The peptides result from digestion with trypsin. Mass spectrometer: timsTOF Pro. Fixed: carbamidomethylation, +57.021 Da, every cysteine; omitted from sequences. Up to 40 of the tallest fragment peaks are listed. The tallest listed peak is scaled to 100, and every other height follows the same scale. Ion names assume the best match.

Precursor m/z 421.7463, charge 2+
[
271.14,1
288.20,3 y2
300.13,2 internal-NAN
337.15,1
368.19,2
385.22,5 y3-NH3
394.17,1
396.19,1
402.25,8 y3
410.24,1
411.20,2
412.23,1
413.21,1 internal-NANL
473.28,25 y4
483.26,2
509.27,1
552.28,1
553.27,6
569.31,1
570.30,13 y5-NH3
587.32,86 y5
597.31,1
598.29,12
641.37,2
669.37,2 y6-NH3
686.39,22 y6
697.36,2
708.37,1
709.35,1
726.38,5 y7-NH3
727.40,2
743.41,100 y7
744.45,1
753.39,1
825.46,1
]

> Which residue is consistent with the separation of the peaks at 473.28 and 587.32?
The step is 114.04; asparagine (N) has residue mass 114.04 and matches it.

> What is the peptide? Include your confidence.
1) VGVNANLR (confidence 99%)

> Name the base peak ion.
That's y7 at m/z 743.41, in other words the last 7 residues (GVNANLR), charge 1+.